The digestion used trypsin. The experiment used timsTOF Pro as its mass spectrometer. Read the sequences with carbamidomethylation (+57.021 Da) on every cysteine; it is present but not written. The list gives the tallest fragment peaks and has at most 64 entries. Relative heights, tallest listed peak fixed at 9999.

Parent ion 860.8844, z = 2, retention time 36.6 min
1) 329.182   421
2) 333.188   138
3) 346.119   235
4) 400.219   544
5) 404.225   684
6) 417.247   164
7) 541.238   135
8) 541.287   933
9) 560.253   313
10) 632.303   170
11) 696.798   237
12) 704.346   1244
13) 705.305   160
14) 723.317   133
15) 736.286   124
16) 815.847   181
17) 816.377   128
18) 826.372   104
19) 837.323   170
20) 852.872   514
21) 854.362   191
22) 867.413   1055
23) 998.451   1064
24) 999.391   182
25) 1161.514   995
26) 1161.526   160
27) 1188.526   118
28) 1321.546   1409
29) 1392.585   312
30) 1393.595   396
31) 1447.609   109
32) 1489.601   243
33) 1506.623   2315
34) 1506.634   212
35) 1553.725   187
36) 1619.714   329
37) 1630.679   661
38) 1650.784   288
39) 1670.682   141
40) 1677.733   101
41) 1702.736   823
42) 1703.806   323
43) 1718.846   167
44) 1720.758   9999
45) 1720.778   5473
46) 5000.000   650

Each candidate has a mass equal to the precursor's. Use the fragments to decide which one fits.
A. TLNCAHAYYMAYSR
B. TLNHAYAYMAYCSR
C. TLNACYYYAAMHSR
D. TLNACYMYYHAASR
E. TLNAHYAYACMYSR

D

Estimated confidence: 99%
Annotated peaks: 1720.758: precursor; 1506.623: y12; 1321.546: y10; 704.346: y6; 998.451: y8; 867.413: y7; 1161.514: y9; 541.287: y5; 404.225: y4; 400.219: b4; 329.182: b3; 1393.595: y11+i; 1619.714: y13; 560.253: b5; 1392.585: y11; 1489.601: y12-NH3; 696.798: y11^2; 346.119: internal NAC; 854.362: b7; 837.323: b7-NH3; 705.305: b6-H2O; 333.188: y3; 723.317: b6